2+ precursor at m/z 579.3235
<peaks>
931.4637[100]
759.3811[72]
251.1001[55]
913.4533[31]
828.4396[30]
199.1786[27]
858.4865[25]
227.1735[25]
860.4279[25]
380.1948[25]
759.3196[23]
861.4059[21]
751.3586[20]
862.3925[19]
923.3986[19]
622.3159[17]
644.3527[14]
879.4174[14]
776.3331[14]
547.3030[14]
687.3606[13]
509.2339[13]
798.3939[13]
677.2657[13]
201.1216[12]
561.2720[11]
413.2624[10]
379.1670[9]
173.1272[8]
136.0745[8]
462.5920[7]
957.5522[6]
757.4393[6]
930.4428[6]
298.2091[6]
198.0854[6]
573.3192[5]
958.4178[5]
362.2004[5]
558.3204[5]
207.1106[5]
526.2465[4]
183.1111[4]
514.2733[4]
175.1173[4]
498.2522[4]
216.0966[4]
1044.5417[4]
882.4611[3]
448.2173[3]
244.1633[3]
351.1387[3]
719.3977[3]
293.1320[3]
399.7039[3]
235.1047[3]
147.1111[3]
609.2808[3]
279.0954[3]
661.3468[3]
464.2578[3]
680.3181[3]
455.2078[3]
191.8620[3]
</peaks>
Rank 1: LLATPDLEASK (confident, 99%)
Modifications: none | Molecular formula: C51H88N12O18 | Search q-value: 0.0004 | Residues the ladder does not order: P5-D6, L7-S10
Peak annotations: 931.4637 [y9], 759.3811 [y7], 913.4533 [y9-H2O], 199.1786 [a2], 227.1735 [b2], 860.4279 [y8], 380.1948 [y7^2], 547.3030 [y5], 298.2091 [b3], 526.2465 [internal-PDLEA], 1044.5417 [y10], 147.1111 [y1], 455.2078 [internal-PDLE]

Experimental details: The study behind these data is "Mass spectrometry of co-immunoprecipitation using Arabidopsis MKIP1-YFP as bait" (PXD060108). Biological source: Arabidopsis thaliana. Proteins were subjected to digestion with trypsin. The instrument was Q Exactive. Note that fragments of known charge are reported as if singly charged.